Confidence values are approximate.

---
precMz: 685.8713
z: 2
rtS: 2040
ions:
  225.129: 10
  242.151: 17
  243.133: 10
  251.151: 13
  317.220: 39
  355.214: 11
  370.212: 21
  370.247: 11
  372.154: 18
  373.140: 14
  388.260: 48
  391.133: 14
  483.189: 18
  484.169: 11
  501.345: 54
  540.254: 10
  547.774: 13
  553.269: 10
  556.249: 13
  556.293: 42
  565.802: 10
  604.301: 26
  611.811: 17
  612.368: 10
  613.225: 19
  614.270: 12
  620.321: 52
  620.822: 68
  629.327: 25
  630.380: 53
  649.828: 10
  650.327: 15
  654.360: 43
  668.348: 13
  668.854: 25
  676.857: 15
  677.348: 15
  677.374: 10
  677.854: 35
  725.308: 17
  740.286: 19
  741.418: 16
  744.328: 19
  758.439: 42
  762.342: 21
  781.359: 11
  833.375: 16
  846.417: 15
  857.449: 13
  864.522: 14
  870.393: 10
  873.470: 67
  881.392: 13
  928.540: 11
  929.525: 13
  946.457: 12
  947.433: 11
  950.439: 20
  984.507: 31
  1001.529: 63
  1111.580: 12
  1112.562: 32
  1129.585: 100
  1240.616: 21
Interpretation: IQQQDQELAGLK
Reliability: 99%
Modifications: none | Elemental formula: C58H99N17O21 | Theoretical neutral mass: 1369.7201 Da | Backbone bonds with an ion: 9 of 11 | Source protein: Nuclear mitotic apparatus protein 1 (NUMA1, Q14980) | Location: 514-525
Ions assigned:
1129.585  y10
620.822  y11-NH3++
873.470  y8
1001.529  y9
501.345  y5
630.380  y6
620.321  y11-H2O++
388.260  y4
556.293  y10-H2O++
758.439  y7
317.220  y3
1112.562  y10-NH3
984.507  y9-NH3
629.327  y11++
370.212  b3
1240.616  y11-NH3
372.154  int QQD
242.151  b2
741.418  y7-NH3
677.348  precursor-NH3++
676.857  precursor-H2O++
1111.580  y10-H2O
370.247  y4-H2O
243.133  int EL
612.368  y6-H2O
870.393  b7

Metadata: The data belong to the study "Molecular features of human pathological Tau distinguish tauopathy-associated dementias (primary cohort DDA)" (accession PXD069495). Source species: Homo sapiens. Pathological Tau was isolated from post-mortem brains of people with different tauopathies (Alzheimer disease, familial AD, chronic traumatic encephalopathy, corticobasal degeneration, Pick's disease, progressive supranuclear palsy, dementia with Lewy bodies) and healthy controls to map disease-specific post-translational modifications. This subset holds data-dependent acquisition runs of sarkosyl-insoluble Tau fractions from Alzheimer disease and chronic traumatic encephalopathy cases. The sample: material: cerebral cortex; clinical group: Alzheimer disease; extract: sarkosyl-insoluble fraction. Protease for the digest: trypsin. Recorded on timsTOF Pro.